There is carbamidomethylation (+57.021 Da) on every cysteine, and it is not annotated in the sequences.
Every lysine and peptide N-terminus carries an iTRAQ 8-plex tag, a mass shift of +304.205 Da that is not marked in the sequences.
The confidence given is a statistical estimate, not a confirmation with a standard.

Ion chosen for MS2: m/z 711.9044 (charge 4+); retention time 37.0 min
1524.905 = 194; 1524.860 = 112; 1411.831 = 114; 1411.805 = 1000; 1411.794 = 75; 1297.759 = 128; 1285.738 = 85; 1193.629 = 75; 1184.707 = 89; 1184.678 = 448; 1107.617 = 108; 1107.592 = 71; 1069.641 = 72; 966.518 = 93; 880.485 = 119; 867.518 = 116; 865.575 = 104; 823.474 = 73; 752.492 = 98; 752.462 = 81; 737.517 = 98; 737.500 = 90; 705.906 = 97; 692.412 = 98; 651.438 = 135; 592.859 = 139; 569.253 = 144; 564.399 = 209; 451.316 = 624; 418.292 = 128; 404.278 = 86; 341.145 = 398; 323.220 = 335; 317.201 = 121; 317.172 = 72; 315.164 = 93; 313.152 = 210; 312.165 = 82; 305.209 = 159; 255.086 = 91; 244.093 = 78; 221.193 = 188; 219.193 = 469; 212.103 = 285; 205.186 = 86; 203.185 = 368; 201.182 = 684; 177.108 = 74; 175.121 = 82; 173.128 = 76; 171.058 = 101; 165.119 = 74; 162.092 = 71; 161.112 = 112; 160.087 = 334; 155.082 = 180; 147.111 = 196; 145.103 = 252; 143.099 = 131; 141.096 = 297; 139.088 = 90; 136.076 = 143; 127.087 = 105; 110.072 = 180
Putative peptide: KQGFDLNIPGGEIDTSLK (99%)
Modifications: only the fixed ones
Calculated monoisotopic mass: 2843.6161 Da
Error: -9.7 ppm
Source protein: AHNAK nucleoprotein (Ahnak, E9Q616)
Neutral mass: 2843.588 Da
Stretches of unproven order: G3-F4, P9-I13
Assignments: 212.103 int PGG | 244.093 int GGE | 341.145 int PGGE | 451.316 y1+ | 564.399 y2+ | 592.859 b5++ | 651.438 y3+ | 737.517 b1+ | 752.492 y4+ | 865.575 b2+ | 867.518 y5+ | 1069.641 b4+ | 1184.678 b5+ | 1297.759 b6+ | 1411.805 b7+ | 1524.905 b8+

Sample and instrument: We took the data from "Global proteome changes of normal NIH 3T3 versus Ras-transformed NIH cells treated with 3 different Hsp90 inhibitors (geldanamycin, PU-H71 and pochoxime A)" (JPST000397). Organism(s): Mus musculus. The sample: material: cultured fibroblast cells; time: 24 h treatment; medium: DMEM with 10% fetal bovine serum; mixed in run: normal NIH-3T3 and Ras-transformed NIH-3T3 cells treated with vehicle (DMSO), geldanamycin, PU-H71 or pochoxime A. Cleavage enzyme: trypsin. Acquired on TripleTOF 5600.